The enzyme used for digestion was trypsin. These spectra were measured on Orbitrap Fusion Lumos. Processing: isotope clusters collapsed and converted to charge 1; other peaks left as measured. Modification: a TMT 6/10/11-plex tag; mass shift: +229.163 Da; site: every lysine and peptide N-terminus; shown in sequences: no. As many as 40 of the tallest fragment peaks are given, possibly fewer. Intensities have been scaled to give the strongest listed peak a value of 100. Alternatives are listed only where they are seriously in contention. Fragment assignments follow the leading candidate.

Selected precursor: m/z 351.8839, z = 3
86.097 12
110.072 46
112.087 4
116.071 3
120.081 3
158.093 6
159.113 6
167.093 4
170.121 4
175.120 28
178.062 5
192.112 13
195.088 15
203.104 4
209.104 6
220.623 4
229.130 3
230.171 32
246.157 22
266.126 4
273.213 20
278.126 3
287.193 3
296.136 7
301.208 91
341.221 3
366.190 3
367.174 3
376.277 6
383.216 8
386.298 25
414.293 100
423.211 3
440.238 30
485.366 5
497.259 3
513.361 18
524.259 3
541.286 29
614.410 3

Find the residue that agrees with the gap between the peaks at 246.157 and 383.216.
The observed gap, 137.059, agrees with the residue mass of histidine (H), 137.059.

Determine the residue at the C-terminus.
R, arginine.

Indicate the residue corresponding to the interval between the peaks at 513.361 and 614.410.
The spacing comes out at 101.049. That corresponds to threonine (T), residue mass 101.048.

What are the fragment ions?
- 86.097: immonium L/I
- 110.072: immonium H
- 112.087: immonium R-NH3
- 158.093: y1-NH3
- 167.093: internal GH-CO
- 175.120: y1
- 192.112: y3++
- 195.088: internal GH
- 209.104: internal HA
- 220.623: y4++
- 229.130: y2-NH3
- 230.171: whole tag
- 246.157: y2
- 266.126: internal GHA
- 273.213: a1
- 278.126: internal TGH-H2O
- 296.136: internal TGH
- 301.208: b1
- 366.190: y3-NH3
- 367.174: internal TGHA
- 383.216: y3
- 386.298: a2
- 414.293: b2
- 423.211: y4-NH3
- 440.238: y4
- 485.366: a3
- 513.361: b3
- 524.259: y5-NH3
- 541.286: y5
- 614.410: b4

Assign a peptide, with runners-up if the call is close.
ALVTGHAR (confidence 0.99)

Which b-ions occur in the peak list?
b1, b2, b3 and b4.

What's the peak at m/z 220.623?
Assignment for m/z 220.623: y4++, i.e. the last 4 residues (GHAR), charge 2+.